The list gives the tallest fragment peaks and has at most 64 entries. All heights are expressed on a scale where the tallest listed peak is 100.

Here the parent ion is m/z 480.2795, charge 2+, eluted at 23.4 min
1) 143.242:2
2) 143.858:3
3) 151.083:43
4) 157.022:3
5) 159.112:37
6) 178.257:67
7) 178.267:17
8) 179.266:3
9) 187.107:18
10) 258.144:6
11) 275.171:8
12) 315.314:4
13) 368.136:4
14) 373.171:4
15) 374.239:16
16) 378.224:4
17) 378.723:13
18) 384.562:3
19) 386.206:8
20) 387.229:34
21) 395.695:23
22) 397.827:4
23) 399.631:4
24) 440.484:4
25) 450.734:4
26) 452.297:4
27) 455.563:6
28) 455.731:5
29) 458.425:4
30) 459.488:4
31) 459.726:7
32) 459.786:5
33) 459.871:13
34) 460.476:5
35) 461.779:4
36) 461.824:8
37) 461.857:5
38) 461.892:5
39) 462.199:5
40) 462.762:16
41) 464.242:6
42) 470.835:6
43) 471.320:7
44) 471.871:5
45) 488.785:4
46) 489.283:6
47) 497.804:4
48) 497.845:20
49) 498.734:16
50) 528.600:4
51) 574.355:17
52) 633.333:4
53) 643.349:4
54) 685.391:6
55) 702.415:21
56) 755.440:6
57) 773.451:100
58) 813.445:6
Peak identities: a2+ (159.112) | b2+ (187.107) | b3+ (258.144) | y2+ (275.171) | y3+ (374.239) | y7-H2O++ (378.224) | b4+ (386.206) | y7++ (387.229) | y5+ (574.355) | b7+ (685.391) | y6+ (702.415) | y7-H2O+ (755.440) | y7+ (773.451) | b8+ (813.445)
Candidates:
* SVAQTVVQK (confidence 99%)
Formula: C41H74N12O14 | Calculated mass: 958.5447 Da | Share of listed intensity explained: 43% | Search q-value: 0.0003 | Observed mass: 958.544 Da

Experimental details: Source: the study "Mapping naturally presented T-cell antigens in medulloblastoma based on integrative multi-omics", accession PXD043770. This one is from Homo sapiens. Experimental condition: material: brain tumor tissue; clinical group: medulloblastoma; extract: HLA class I immunoprecipitation (W6/32). No protease was used to prepare these peptides. The instrument was Orbitrap Fusion Lumos, and the fragmentation method was CID.